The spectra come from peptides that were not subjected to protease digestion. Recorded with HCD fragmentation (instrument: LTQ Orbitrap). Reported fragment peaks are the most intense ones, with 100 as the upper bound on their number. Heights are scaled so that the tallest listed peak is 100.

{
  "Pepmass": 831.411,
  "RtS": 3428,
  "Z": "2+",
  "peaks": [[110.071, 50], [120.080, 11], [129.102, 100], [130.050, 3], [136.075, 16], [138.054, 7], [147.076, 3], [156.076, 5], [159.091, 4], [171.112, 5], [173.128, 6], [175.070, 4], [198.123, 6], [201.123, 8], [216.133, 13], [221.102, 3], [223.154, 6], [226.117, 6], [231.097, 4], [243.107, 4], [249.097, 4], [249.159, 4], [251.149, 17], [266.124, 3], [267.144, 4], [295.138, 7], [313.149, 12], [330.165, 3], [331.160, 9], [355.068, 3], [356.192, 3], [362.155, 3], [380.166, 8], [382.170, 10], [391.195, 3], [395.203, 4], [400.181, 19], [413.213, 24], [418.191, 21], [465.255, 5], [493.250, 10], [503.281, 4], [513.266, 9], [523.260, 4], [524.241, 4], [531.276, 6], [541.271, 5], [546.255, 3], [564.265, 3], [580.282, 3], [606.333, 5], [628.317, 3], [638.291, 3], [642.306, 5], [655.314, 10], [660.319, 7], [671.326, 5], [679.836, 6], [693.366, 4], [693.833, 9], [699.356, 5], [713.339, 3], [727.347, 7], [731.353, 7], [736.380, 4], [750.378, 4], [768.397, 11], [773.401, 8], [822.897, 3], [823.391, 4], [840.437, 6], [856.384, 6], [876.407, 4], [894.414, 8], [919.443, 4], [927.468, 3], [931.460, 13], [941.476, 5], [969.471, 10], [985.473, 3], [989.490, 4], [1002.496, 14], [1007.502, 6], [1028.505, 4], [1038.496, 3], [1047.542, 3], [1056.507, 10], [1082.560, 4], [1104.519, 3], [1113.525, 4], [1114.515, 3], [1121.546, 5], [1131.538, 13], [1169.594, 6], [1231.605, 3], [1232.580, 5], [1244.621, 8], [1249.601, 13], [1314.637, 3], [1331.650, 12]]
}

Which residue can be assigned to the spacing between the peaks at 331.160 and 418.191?
The two peaks differ by 87.031; this matches serine (S), residue mass 87.032.

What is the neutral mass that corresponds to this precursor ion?
The expression (m/z − 1.00728) × 2 evaluates to 1660.807 Da.

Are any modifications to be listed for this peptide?
None to report.

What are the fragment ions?
110.07 -> imm H; 136.08 -> imm Y; 173.13 -> int SL-CO; 175.07 -> a2; 198.12 -> int SK-H2O; 201.12 -> int SL; 216.13 -> int SK; 223.15 -> int HL-CO; 243.11 -> int NQ; 251.15 -> int HL; 266.12 -> int QH; 313.15 -> b3-H2O; 330.17 -> int SLE; 331.16 -> b3; 356.19 -> int LNQ; 380.17 -> int NQH; 391.20 -> int YLN; 395.20 -> y4-H2O; 400.18 -> b4-H2O; 413.21 -> y4; 418.19 -> b4; 493.25 -> int LNQH; 503.28 -> a5; 513.27 -> b5-H2O; 523.26 -> y5-H2O; 524.24 -> y5-NH3; 531.28 -> b5; 541.27 -> y5; 638.29 -> y6-NH3; 642.31 -> b6-H2O; 655.31 -> y6; 660.32 -> b6; 693.83 -> b12^2; 713.34 -> b7-H2O; 731.35 -> b7; 750.38 -> b13^2; 768.40 -> y7; 822.90 -> precursor-NH3^2; 876.41 -> b8-H2O; 894.41 -> b8; 931.46 -> y8; 985.47 -> y9-NH3; 989.49 -> b9-H2O; 1002.50 -> y9; 1007.50 -> b9; 1104.52 -> b10-NH3; 1113.53 -> y10-H2O; 1114.52 -> y10-NH3; 1121.55 -> b10; 1131.54 -> y10; 1232.58 -> b11-NH3; 1244.62 -> y11; 1249.60 -> b11; 1314.64 -> y12-NH3; 1331.65 -> y12

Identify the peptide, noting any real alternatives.
1) DSKSLEAYLNQHLSG	secure, 99%

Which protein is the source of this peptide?
Acyl-CoA dehydrogenase family member 11 (ACAD11, Q709F0), residues 21 to 35.